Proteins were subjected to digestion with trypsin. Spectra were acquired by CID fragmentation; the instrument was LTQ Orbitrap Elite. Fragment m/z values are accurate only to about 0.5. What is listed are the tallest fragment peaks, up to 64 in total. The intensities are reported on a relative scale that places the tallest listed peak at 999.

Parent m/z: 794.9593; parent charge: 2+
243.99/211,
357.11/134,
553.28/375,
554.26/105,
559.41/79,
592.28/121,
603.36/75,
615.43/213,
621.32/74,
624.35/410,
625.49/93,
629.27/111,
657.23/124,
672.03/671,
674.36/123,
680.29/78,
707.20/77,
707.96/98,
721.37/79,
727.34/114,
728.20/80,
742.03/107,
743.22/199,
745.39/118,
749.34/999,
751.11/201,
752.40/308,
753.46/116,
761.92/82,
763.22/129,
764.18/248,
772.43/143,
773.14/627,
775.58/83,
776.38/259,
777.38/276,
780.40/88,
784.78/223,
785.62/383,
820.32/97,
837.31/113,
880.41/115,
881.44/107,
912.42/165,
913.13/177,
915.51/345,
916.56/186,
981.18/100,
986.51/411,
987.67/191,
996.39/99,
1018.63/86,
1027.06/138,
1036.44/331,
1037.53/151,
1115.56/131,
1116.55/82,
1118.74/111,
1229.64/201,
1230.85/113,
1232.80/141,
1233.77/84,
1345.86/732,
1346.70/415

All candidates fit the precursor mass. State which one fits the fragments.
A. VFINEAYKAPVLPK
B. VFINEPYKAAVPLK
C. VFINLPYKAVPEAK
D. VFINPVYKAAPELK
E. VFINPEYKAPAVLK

Candidate A.

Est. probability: 99%
Fragment annotation: {"243.99": "y2", "357.11": "y3", "553.28": "y5", "624.35": "y6", "752.40": "y7", "915.51": "y8", "986.51": "y9", "1115.56": "y10", "1229.64": "y11", "615.43": "y11 2+", "672.03": "y12 2+", "745.39": "y13 2+", "603.36": "b5", "674.36": "b6", "837.31": "b7", "1036.44": "b9", "1345.86": "b12", "657.23": "b6-NH3", "820.32": "b7-NH3", "785.62": "parent-H2O 2+", "554.26": "y5 iso1", "625.49": "y6 iso1", "753.46": "y7 iso1", "916.56": "y8 iso1", "987.67": "y9 iso1", "1037.53": "b9 iso1", "1116.55": "y10 iso1", "1346.70": "b12 iso1"}